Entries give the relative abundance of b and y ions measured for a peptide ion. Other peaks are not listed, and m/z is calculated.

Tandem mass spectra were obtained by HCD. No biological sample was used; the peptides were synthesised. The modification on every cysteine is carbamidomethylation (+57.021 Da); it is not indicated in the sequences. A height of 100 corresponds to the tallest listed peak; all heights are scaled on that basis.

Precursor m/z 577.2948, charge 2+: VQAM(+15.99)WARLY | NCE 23
182.08|45 (y1)
228.13|100 (b2)
295.17|9 (y2)
299.17|23 (b3)
430.22|2 (b7++)
446.21|7 (b4)
451.27|14 (y3)
486.76|3 (b8++)
522.30|14 (y4)
632.29|2 (b5)
708.38|16 (y5)
855.42|3 (y6)
859.42|4 (b7)
926.46|13 (y7)

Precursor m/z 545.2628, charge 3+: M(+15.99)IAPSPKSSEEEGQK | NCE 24
147.11|1 (y1)
261.13|22 (b2)
332.16|24 (b3)
371.20|1 (b7++)
414.72|1 (b8++)
447.20|1 (y8++)
458.23|1 (b9++)
461.24|1 (y4)
511.24|1 (y9++)
516.25|1 (b5)
522.76|1 (b10++)
559.77|10 (y10++)
587.28|1 (b11++)
590.28|2 (y5)
603.29|4 (y11++)
613.30|1 (b6)
651.81|78 (y12++)
680.31|1 (b13++)
687.33|100 (y13++)
719.32|1 (y6)
743.87|10 (y14++)
806.35|1 (y7)
893.38|4 (y8)
1021.48|1 (y9)
1118.53|1 (y10)
1205.56|1 (y11)

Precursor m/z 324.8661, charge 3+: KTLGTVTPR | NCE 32
136.59|6 (y2++)
175.12|99 (y1)
187.11|1 (y3++)
230.15|8 (b2)
251.16|1 (b5++)
272.17|100 (y2)
287.17|3 (y5++)
343.23|4 (b3)
373.22|68 (y3)
400.26|7 (b4)
472.29|16 (y4)
501.30|13 (b5)
600.37|3 (b6)

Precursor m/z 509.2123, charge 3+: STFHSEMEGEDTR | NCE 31
175.12|10 (y1)
189.09|10 (b2)
260.62|1 (y4++)
276.17|86 (y2)
289.13|2 (y5++)
345.15|3 (b6++)
391.19|32 (y3)
410.67|2 (b7++)
419.17|1 (y7++)
473.21|11 (b4)
475.19|1 (b8++)
520.24|13 (y4)
560.25|9 (b5)
577.26|100 (y5)
595.74|7 (y10++)
669.27|10 (y11++)
689.29|51 (b6)
706.30|42 (y6)
719.80|3 (y12++)
820.33|25 (b7)
837.34|6 (y7)
949.37|6 (b8)
966.38|3 (y8)
1006.39|5 (b9)
1053.42|9 (y9)

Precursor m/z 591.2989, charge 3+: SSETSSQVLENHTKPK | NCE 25
147.11|3 (y1)
175.07|36 (b2)
244.17|12 (y2)
304.11|8 (b3)
405.16|10 (b4)
427.23|3 (y7++)
473.31|2 (y4)
483.77|5 (y8++)
533.31|9 (y9++)
597.34|7 (y10++)
640.85|27 (y11++)
684.37|62 (y12++)
734.89|100 (y13++)
799.41|85 (y14++)
842.93|11 (y15++)
853.45|2 (y7)
966.54|3 (y8)

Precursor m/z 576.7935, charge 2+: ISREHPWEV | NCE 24
247.13|3 (y2)
360.69|3 (b6++)
433.21|2 (y3)
453.73|32 (b7++)
486.27|2 (b4)
518.25|100 (b8++)
520.25|2 (y8++)
530.26|43 (y4)
623.33|70 (b5)
720.38|3 (b6)
906.46|11 (b7)
1035.50|2 (b8)

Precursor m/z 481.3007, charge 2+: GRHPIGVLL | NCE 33
132.10|23 (y1)
214.13|7 (b2)
245.19|47 (y2)
281.17|7 (b5++)
309.68|49 (b6++)
351.19|24 (b3)
359.21|64 (b7++)
415.75|12 (b8++)
448.24|2 (b4)
561.33|19 (b5)
618.35|55 (b6)
717.42|100 (b7)
830.50|13 (b8)

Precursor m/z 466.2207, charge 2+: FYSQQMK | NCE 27
147.11|32 (y1)
278.15|3 (y2)
311.14|12 (b2)
392.69|3 (y6++)
398.17|1 (b3)
406.21|4 (y3)
534.27|4 (y4)
621.30|100 (y5)
784.37|32 (y6)

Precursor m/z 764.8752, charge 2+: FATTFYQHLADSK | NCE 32
147.11|19 (y1)
219.11|85 (b2)
234.14|100 (y2)
320.16|22 (b3)
349.17|24 (y3)
420.21|39 (y4)
421.21|9 (b4)
481.24|7 (y8++)
533.29|36 (y5)
554.77|19 (y9++)
555.27|9 (b9++)
568.28|4 (b5)
605.30|19 (y10++)
655.82|26 (y11++)
670.35|62 (y6)
691.34|11 (y12++)
731.34|2 (b6)
798.41|30 (y7)
859.40|3 (b7)
961.47|83 (y8)
996.46|9 (b8)
1108.54|60 (y9)
1109.54|36 (b9)
1180.58|5 (b10)
1209.59|36 (y10)
1295.61|15 (b11)
1310.64|31 (y11)
1381.67|4 (y12)

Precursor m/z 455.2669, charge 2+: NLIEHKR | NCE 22
175.12|24 (y1)
228.13|47 (b2)
341.22|20 (b3)
341.70|30 (y5++)
398.25|10 (y6++)
440.27|6 (y3)
569.32|67 (y4)
682.40|100 (y5)
735.41|22 (b6)